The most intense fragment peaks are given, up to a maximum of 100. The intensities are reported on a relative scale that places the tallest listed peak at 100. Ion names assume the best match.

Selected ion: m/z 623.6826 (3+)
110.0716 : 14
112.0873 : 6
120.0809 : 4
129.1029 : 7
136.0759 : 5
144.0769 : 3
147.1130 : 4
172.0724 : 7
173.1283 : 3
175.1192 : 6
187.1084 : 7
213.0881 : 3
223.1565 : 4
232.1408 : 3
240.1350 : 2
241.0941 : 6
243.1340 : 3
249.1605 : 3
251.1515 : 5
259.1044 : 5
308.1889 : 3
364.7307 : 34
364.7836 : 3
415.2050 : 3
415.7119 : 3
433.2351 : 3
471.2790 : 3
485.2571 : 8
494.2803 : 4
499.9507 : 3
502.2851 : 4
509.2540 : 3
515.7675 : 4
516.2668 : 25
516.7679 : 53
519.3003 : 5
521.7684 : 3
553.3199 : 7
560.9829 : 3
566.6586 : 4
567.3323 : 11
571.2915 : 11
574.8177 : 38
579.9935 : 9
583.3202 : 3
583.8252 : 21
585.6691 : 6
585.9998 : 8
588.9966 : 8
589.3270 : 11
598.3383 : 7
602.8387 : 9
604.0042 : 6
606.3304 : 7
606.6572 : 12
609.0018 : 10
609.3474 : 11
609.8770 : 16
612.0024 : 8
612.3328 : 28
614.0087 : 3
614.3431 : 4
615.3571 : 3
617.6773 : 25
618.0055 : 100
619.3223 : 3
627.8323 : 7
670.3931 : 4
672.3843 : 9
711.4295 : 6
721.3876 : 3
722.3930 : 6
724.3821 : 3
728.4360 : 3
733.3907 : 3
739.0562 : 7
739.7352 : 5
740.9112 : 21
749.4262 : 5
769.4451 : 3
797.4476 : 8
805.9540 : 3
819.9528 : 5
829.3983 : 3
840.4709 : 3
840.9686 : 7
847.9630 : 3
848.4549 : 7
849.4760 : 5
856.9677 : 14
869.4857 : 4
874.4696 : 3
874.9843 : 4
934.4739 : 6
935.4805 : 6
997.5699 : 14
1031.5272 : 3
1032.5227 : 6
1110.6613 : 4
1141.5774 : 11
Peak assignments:
ion	m/z
imm H	110.0716
imm R-NH3	112.0873
imm F	120.0809
a_2	144.0769
b_2	172.0724
y_1	175.1192
y_2	232.1408
y_4-NH3^2	243.1340
y_5^2	308.1889
y_6^2	364.7307
b_8^2	433.2351
y_4-NH3	485.2571
y_8-NH3^2	494.2803
y_4	502.2851
b_5	509.2540
y_14^3	566.6586
b_10^2	571.2915
y_15^3	585.6691
y_15^3 isotope	585.9998
y_5-NH3	598.3383
y_10^2	602.8387
p-H2O^3	617.6773
p-NH3^3	618.0055
b_11-NH3^2	619.3223
b_11^2	627.8323
y_11-NH3^2	672.3843
y_6-NH3	711.4295
y_12-NH3^2	740.9112
y_12^2	749.4262
y_7-NH3	840.4709
y_14-NH3^2	840.9686
b_15^2	847.9630
y_14^2	849.4760
y_15-NH3^2	869.4857
b_10	1141.5774
Suggested sequence: NGTVHRVTFELLNRGR (prob. 0.99)
Modifications: none | Elemental formula: C80H133N29O23 | Calculated mass: 1868.0129 Da | Precursor error: +7.0 ppm | Matched intensity: 42% | Bonds covered: 11 of 15 | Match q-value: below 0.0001 | Protein match: Electron transfer flavoprotein subunit alpha (GFC01_11550, A0A6N7ITJ9) | Location: 20-35 | Order taken from the database: T3-V4, V7-T8, F9-E10, N13-R14

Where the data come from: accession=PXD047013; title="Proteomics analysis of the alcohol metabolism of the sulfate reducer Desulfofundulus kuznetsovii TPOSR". The sample material stems from Desulfofundulus sp. TPOSR. The study asks which enzymes a newly isolated thermophilic sulfate reducer uses to oxidise methanol, since its methyl transferase operon is incomplete. Cells were grown with sulfate and methanol, ethanol or lactate as electron donor, in medium with or without cobalt and vitamin B12, and whole-cell proteomes were compared by label-free quantification. Recorded for this sample: strain: TPOSR (DSM 110707); genome: GCF_011393055.1; material: cells; treatment: lactate (20 mM) as electron donor; time: mid-exponential phase. The enzyme used for digestion was trypsin. The mass spectrometer used was Orbitrap Exploris 480, with HCD as the fragmentation method.